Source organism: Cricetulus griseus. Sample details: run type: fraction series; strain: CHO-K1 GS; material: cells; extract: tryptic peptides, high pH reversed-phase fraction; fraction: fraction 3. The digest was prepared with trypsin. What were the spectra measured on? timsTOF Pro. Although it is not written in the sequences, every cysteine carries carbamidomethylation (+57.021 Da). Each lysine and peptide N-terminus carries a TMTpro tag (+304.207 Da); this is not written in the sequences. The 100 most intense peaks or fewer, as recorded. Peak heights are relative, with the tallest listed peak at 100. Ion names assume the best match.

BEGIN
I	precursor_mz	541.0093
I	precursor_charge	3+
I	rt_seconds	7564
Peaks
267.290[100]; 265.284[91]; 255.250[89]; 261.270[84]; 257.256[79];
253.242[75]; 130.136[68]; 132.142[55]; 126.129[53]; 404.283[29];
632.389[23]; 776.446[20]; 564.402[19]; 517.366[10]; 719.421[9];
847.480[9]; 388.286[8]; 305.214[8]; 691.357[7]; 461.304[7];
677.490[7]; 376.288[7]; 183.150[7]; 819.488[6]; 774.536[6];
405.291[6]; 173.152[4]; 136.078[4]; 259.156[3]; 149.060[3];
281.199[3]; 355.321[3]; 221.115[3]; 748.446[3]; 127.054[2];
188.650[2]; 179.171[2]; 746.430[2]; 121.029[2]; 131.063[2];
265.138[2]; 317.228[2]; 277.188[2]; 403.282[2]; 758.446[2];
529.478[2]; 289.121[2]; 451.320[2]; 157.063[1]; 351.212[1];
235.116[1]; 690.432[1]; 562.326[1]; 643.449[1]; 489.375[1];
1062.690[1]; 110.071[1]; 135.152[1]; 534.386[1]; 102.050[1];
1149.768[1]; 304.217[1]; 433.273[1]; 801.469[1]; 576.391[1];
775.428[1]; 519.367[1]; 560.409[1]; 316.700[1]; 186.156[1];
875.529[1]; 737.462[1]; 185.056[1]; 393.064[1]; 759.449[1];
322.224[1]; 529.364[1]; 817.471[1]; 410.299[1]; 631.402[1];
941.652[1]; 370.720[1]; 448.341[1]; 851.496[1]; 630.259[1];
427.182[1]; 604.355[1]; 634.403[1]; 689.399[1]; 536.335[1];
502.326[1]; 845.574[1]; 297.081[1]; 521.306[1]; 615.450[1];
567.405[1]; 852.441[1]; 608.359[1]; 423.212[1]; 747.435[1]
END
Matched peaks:
* 130.14 = reporter ion
* 132.14 = reporter ion
* 126.13 = reporter ion
* 404.28 = b1
* 632.39 = b3
* 776.45 = b5
* 564.40 = y2
* 517.37 = b2
* 719.42 = b4
* 847.48 = b6
* 305.21 = cleaved tag
* 677.49 = y3
* 376.29 = a1
* 819.49 = a6
* 774.54 = y4
* 748.45 = a5
* 758.45 = b5-H2O
* 489.38 = a2
* 135.15 = reporter ion
* 759.45 = b5-H2O isotope
* 845.57 = y5
Peptide: VLDSGAPIKI (confidence 99%)
Modified residues: only the fixed ones; Chemical formula: C62[13C]14H131N13[15N]4O20; Error: -2.9 ppm; Backbone bonds with an ion: 8 of 9; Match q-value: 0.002; Measured neutral mass: 1620.006 Da